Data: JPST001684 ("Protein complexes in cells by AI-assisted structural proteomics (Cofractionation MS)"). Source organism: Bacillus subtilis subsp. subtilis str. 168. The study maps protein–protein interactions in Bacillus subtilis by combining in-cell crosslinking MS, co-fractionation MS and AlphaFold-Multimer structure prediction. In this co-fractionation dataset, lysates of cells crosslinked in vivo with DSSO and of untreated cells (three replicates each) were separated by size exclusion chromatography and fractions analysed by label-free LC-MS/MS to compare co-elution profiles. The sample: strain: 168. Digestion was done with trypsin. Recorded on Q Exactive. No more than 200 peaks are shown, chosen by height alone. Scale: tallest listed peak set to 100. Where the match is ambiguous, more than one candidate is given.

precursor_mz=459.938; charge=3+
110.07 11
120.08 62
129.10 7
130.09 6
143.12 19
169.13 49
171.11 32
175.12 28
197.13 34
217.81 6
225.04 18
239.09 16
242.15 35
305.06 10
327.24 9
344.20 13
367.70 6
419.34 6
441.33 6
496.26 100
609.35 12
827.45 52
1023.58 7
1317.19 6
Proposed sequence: LGALPVFALPSHR
Confidence in the match: confident, 99%
Mods: none
Intensity explained: 82%
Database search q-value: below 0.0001
Protein match: 2,3-dihydroxybenzoate-AMP ligase (dhbE, P40871)
Residues: 98-110
Protein's organism: Bacillus subtilis
Stretches of unproven order: L1-G2, P5-V6, F7-A8, P10-H12
Interpreted peaks:
175.12,y1
496.26,y4
609.35,y5
827.45,y7
1023.58,y9
171.11,b2
242.15,b3
143.12,a2
169.13,PV-CO internal
197.13,PV internal
344.20,PVF internal
110.07,H immonium
120.08,F immonium